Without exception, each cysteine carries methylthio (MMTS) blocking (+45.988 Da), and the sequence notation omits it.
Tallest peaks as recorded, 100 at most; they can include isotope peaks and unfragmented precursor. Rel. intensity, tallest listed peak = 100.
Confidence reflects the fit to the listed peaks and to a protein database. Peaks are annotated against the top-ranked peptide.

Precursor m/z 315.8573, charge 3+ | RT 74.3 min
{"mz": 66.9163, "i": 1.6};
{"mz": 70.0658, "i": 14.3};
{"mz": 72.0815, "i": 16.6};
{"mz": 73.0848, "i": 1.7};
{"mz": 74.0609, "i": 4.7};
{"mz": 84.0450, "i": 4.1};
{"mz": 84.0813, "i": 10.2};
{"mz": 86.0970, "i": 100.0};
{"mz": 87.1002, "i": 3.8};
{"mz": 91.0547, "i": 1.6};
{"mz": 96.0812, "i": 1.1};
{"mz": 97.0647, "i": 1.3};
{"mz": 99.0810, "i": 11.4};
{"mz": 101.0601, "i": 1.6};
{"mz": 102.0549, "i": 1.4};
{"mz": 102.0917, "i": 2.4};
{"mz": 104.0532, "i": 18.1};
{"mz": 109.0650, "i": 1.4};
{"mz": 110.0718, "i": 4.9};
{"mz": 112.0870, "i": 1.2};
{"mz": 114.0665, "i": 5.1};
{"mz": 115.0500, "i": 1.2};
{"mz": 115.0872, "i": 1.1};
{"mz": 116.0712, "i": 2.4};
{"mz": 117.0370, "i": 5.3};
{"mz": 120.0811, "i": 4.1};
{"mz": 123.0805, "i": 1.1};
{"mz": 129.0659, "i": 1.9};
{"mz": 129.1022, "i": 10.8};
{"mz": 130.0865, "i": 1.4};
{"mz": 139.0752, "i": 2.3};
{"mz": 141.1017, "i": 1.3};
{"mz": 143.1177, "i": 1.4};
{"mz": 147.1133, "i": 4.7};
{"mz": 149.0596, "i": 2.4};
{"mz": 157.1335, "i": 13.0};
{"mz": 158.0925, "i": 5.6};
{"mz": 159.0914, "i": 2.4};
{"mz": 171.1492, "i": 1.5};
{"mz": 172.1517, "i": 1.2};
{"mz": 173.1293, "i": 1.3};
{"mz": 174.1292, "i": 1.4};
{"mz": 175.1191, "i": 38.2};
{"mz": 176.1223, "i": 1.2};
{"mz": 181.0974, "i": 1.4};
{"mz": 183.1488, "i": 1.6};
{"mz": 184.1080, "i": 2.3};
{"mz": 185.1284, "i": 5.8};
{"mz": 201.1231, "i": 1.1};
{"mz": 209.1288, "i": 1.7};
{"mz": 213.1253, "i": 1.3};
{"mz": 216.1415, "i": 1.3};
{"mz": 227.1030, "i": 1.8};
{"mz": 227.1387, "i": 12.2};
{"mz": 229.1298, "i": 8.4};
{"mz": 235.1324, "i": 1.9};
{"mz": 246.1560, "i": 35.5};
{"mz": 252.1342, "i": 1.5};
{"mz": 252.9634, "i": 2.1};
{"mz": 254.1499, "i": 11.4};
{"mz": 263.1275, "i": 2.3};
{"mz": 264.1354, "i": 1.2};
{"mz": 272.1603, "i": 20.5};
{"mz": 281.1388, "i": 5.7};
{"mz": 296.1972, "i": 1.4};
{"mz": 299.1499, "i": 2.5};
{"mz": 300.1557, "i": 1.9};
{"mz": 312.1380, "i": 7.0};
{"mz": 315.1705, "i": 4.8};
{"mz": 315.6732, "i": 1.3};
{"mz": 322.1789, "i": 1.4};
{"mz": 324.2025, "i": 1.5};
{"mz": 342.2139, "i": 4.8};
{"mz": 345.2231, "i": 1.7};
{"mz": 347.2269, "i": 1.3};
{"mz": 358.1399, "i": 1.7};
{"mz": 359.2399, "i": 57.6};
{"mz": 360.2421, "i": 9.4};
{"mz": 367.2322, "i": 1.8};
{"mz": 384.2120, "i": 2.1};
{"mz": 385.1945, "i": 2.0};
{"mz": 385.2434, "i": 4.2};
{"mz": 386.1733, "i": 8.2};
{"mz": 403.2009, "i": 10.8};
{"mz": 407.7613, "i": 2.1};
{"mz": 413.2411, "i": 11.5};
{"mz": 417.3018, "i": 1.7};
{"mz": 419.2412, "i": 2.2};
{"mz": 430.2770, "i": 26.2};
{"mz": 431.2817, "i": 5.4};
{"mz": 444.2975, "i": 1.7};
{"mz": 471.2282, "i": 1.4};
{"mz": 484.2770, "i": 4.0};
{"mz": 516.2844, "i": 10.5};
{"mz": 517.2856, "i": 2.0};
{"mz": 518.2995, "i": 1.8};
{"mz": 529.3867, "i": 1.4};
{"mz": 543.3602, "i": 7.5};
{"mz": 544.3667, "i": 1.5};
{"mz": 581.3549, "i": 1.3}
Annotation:
175.1191  y1 +R
246.1560  y2 +A
359.2399  y3 +I
430.2770  y4 +A
516.2844  b4
158.0925  y1-NH3
229.1298  y2-NH3
342.2139  y3-NH3
157.1335  internal AI-CO
185.1284  internal AI
72.0815  Imm-V
84.0813  Imm-K-NH3
86.0970  Imm-L/I
104.0532  Imm-M
112.0870  Imm-R-NH3
73.0848  Imm-V M+1
87.1002  Imm-L/I M+1
176.1223  y1 M+1
360.2421  y3 M+1
431.2817  y4 M+1
517.2856  b4 M+1
Proposed peptide: [Acetyl]-M[Oxidation]VVKAIAR
How sure: 0.75
Next best: another sequence or form (confidence 0.25)
Measured neutral mass: 944.550 Da

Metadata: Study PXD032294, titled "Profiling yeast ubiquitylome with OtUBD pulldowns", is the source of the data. The specimen is from Saccharomyces cerevisiae. The sample: material: whole cell lysate, affinity pulldown eluate; medium: YPD; time: mid-exponential phase. The protease here was trypsin. The instrument was Q Exactive.